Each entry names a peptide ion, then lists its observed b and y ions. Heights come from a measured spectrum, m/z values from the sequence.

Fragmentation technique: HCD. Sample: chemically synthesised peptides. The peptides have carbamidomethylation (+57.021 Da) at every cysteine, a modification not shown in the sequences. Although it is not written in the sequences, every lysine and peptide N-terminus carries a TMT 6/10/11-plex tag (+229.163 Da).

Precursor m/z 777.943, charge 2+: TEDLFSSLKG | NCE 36
[1224.667,17] = y9
[1122.588,14] = b8
[1095.625,22] = y8
[1009.504,23] = b7
[980.598,42] = y7
[922.472,19] = b6
[867.514,30] = y6
[835.440,33] = b5
[740.427,24] = b9^2
[720.445,35] = y5
[688.371,33] = b4
[633.413,23] = y4
[575.287,100] = b3
[546.381,14] = y3
[460.260,21] = b2
[433.297,33] = y2
[331.218,17] = b1

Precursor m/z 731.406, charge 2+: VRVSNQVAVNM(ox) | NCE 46
[1083.647,9] = b8
[1012.610,14] = b7
[913.542,46] = b6
[785.483,45] = b5
[671.440,7] = b4
[584.408,1] = b3
[542.327,22] = b8^2
[506.809,35] = b7^2
[485.340,8] = b2
[457.274,100] = b6^2
[393.245,19] = b5^2
[329.239,11] = b1
[280.096,14] = y2
[166.053,25] = y1

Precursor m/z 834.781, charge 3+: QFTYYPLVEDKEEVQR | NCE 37
[1733.927,6] = y12
[1570.864,43] = y11
[1485.746,6] = b10
[1473.811,7] = y10
[1360.727,15] = y9
[1261.659,18] = y8
[1241.677,7] = b8
[1164.612,16] = b15^2
[1142.608,15] = b7
[1132.616,12] = y7
[1100.583,5] = b14^2
[1073.057,18] = y15^2
[1051.048,14] = b13^2
[1017.589,28] = y6
[999.523,16] = y14^2
[986.527,11] = b12^2
[948.999,10] = y13^2
[932.472,85] = b5
[867.467,18] = y12^2
[785.936,51] = y11^2
[769.408,100] = b4
[737.409,6] = y10^2
[680.867,11] = y9^2
[660.331,10] = y5
[631.333,10] = y8^2
[606.345,79] = b3
[566.812,20] = y7^2
[531.289,27] = y4
[509.298,81] = y6^2
[505.297,44] = b2
[402.246,25] = y3
[358.229,82] = b1
[303.178,7] = y2
[175.119,59] = y1
[120.081,7] = F immonium

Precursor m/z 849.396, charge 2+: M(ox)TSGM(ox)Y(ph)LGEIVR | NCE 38
[1220.538,7] = y10
[1133.506,3] = y9
[929.449,8] = y7
[686.420,8] = y6
[622.307,3] = b4
[573.336,15] = y5
[565.285,6] = b3
[516.314,6] = y4
[478.253,7] = b2
[387.271,39] = y3
[377.206,19] = b1
[274.187,26] = y2
[175.119,100] = y1

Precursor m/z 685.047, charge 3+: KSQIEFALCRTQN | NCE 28
[1251.615,4] = y10
[1138.531,14] = y9
[1044.645,4] = b5
[1009.488,17] = y8
[961.040,3] = b12^2
[897.011,3] = b11^2
[862.420,15] = y7
[846.487,2] = b10^2
[802.519,3] = b3
[791.383,17] = y6
[768.436,11] = b9^2
[688.421,40] = b8^2
[678.299,17] = y5
[631.879,61] = b7^2
[596.361,49] = b6^2
[587.428,4] = b1
[522.826,100] = b5^2
[518.268,5] = y4
[458.305,47] = b4^2
[401.763,45] = b3^2
[396.195,2] = y6^2
[362.167,3] = y3
[337.734,7] = b2^2
[294.218,12] = b1^2
[261.119,5] = y2
[133.061,8] = y1

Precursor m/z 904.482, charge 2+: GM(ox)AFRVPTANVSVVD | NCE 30
[1374.738,5] = y13
[907.502,5] = b6
[901.463,5] = y9
[837.964,77] = b14^2
[788.429,91] = b13^2
[738.895,100] = b12^2
[695.379,32] = b11^2
[645.845,27] = b10^2
[588.823,5] = b9^2
[287.192,5] = b1
[233.113,23] = y2

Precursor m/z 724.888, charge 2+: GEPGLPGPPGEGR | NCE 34
[1274.658,4] = b12
[1217.636,5] = b11
[1162.585,3] = y12
[1088.594,1] = b10
[1033.542,63] = y11
[936.490,3] = y10
[934.520,1] = b8
[879.468,4] = y9
[837.467,22] = b7
[780.445,3] = b6
[766.384,70] = y8
[683.393,77] = b5
[669.331,6] = y7
[612.310,10] = y6
[570.308,23] = b4
[517.275,1] = y11^2
[515.257,4] = y5
[513.287,3] = b3
[418.204,2] = y4
[416.234,100] = b2
[383.696,4] = y8^2
[361.183,2] = y3
[306.659,1] = y6^2
[287.192,13] = b1
[232.140,29] = y2
[175.119,10] = y1

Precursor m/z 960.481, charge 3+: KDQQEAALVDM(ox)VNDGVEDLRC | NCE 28
[1650.746,1] = y14
[1556.868,2] = b10
[1537.662,5] = y13
[1441.842,2] = b9
[1438.594,13] = y12
[1342.773,5] = b8
[1323.567,7] = y11
[1273.146,2] = b19^2
[1229.689,6] = b7
[1216.604,14] = b18^2
[1176.531,9] = y10
[1159.091,4] = b17^2
[1158.652,4] = b6
[1094.570,8] = b16^2
[1087.615,2] = b5
[1077.463,23] = y9
[1045.035,2] = b15^2
[1016.525,24] = b14^2
[963.420,10] = y8
[959.011,9] = b13^2
[958.572,2] = b4
[901.990,24] = b12^2
[852.456,27] = b11^2
[848.393,40] = y7
[825.877,2] = y14^2
[791.372,3] = y6
[778.938,69] = b10^2
[769.335,1] = y13^2
[721.424,71] = b9^2
[719.800,1] = y12^2
[702.455,4] = b2
[692.303,11] = y5
[671.890,100] = b8^2
[662.287,2] = y11^2
[615.348,66] = b7^2
[587.428,2] = b1
[579.830,28] = b6^2
[563.261,8] = y4
[544.311,21] = b5^2
[479.790,5] = b4^2
[448.234,44] = y3
[415.760,3] = b3^2
[351.731,34] = b2^2
[335.150,8] = y2
[294.218,2] = b1^2
[179.048,4] = y1

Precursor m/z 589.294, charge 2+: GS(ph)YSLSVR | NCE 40
[724.399,25] = y6
[704.285,5] = b4
[561.336,13] = y5
[474.303,12] = y4
[454.190,6] = b2
[361.219,18] = y3
[287.192,16] = b1
[274.187,12] = y2
[175.119,100] = y1

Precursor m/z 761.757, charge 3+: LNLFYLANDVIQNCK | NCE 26
[1505.857,11] = b11
[1392.772,25] = b10
[1293.704,24] = b9
[1219.630,8] = y8
[1178.677,7] = b8
[1105.587,8] = y7
[1064.634,26] = b7
[993.597,54] = b6
[990.560,9] = y6
[891.492,74] = y5
[880.513,76] = b5
[778.408,100] = y4
[717.450,40] = b4
[650.349,86] = y3
[570.381,11] = b3
[536.306,44] = y2
[495.784,3] = y6^2
[446.250,19] = y5^2
[389.708,22] = y4^2
[376.276,33] = y1
[325.678,4] = y3^2
[268.657,4] = y2^2

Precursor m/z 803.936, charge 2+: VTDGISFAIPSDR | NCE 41
[1278.632,8] = y12
[1177.585,4] = y11
[1133.640,3] = b9
[1062.558,34] = y10
[1020.556,16] = b8
[1005.536,2] = y9
[949.519,14] = b7
[892.452,8] = y8
[805.420,6] = y7
[802.451,27] = b6
[715.419,19] = b5
[658.352,7] = y6
[602.335,30] = b4
[587.315,7] = y5
[545.313,49] = b3
[474.231,50] = y4
[430.286,10] = b2
[377.178,3] = y3
[329.239,37] = b1
[290.146,6] = y2
[175.119,100] = y1